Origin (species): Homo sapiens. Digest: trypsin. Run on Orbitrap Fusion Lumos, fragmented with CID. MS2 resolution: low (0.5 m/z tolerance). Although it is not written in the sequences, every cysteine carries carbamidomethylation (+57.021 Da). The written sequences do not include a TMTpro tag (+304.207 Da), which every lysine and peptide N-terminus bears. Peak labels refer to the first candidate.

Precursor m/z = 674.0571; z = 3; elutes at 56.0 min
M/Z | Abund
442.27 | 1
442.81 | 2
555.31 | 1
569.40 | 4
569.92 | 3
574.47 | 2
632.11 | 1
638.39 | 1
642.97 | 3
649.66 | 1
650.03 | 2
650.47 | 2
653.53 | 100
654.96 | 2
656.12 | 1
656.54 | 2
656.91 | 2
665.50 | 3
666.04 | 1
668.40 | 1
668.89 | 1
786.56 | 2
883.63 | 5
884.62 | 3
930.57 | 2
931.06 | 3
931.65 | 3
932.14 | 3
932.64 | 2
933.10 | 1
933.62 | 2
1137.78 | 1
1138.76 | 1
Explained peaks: 883.63 (y8+), 653.53 (b3-H2O+), 884.62 (y8+ iso1)
Peptide candidates:
#1 RIPPPGSQPPVLNTSR | very likely
Error: -2.7 ppm | Intensity explained: 65% | Bonds covered: 1 of 15 | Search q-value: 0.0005 | Species: Homo sapiens | Order taken from the database: R1-Q8, P9-R16